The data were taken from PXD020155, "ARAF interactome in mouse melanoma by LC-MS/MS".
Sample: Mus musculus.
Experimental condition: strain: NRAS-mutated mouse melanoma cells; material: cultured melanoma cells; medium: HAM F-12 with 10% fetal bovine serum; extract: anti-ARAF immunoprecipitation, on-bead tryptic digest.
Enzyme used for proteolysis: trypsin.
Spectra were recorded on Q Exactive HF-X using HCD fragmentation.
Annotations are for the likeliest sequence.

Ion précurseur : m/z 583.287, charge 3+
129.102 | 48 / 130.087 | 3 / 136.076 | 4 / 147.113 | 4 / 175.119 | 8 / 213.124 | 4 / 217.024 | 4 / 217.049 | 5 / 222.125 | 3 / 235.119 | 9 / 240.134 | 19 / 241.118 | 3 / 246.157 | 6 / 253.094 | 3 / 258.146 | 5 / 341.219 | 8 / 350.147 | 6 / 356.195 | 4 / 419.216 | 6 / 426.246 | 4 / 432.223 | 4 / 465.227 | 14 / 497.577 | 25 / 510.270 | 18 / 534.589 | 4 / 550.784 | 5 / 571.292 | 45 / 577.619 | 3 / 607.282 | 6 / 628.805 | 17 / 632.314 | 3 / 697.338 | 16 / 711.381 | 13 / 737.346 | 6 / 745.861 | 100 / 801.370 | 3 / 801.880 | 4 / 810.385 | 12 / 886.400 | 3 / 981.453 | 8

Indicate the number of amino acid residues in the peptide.
14 residues.

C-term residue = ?
Arginine, symbol R.

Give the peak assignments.
y1 = 175.12 | y2 = 246.16 | y4 = 510.27 | y7 = 886.40 | y9++ = 571.29 | y10++ = 628.81 | y11++ = 697.34 | y11+++ = 465.23 | y12++ = 745.86 | y12+++ = 497.58 | y13++ = 810.39 | b2 = 258.15 | b5 = 607.28 | y12-NH3++ = 737.35 | y13-H2O++ = 801.37 | y13-NH3++ = 801.88 | b2-H2O = 240.13 | b2-NH3 = 241.12 | precursor-NH3+++ = 577.62 | internal PH = 235.12 | internal HD = 253.09 | internal PHD = 350.15 | Y immonium = 136.08

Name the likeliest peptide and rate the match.
KEPHDVRNFDYTAR
P(correct): 0.99
Competing matches: none